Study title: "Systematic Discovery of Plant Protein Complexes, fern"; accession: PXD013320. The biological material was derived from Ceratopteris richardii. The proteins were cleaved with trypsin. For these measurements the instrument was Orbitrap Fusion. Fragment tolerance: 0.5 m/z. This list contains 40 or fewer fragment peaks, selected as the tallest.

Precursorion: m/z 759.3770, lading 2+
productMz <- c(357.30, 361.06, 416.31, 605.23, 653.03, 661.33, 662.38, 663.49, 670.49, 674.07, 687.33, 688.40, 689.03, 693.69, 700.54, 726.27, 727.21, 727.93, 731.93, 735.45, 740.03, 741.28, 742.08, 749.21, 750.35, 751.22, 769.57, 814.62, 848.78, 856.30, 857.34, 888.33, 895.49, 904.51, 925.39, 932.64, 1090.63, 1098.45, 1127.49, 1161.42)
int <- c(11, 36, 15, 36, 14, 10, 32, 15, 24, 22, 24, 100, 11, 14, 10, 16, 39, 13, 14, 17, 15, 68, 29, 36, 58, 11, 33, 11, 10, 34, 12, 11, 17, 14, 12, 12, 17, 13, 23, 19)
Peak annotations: 361.06 is y2, 605.23 is y4, 662.38 is y5, 749.21 is y6, 1090.63 is y9, 1161.42 is y10, 357.30 is b4, 856.30 is b9, 895.49 is b10-18, 750.35 is p-18^2, 663.49 is y5 iso1, 857.34 is b9 iso1
Peptide call: [Acetyl]-SGAVANQVSGPFWR
Conf.: 99%
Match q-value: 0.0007 | Organism: Ceratopteris richardii | Residues whose order the peaks leave open: S1-V4, N6-V8, P11-F12, W13-R14